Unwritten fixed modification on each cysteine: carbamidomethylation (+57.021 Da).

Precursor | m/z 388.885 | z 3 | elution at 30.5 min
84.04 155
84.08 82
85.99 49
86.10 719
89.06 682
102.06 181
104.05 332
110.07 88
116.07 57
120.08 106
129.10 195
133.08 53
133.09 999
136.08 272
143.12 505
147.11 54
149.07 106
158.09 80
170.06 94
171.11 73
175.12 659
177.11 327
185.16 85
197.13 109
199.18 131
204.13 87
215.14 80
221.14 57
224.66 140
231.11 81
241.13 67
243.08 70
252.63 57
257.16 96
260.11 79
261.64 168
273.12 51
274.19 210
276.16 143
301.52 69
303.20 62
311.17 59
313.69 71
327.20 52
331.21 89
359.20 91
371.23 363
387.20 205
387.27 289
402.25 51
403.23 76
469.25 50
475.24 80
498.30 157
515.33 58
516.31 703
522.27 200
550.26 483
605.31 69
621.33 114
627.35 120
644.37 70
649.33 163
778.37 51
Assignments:
175.12: y1 +R
274.19: y2 +V
387.27: y3 +I
516.31: y4 +E
387.20: b3 +TRE
550.26: b4 +Y
649.33: b5 +V
778.37: b6 +E
158.09: y1-NH3
257.16: y2-NH3
498.30: y4-H2O
241.13: b2-NH3
359.20: a3
522.27: a4
621.33: a5
84.04: imm(E-H2O)
86.10: imm(L/I)
102.06: imm(E)
136.08: imm(Y)
Top candidate: TREYVEIVR 0.99
Mods: none; Molecular formula: C51H85N15O16; Calculated monoisotopic mass: 1163.6299 Da; Matched intensity: 43%; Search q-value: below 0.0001; Protein: LLM class F420-dependent oxidoreductase (OGH68_07025, A0ABY6I5U7); Species: Streptomyces peucetius; Neutral mass: 1163.633 Da

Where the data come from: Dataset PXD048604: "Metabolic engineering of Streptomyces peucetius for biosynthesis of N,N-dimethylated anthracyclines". The sample was obtained from Streptomyces peucetius subsp. caesius. Proteins were subjected to digestion with trypsin. MS instrument: Q Exactive HF | fragmentation: HCD.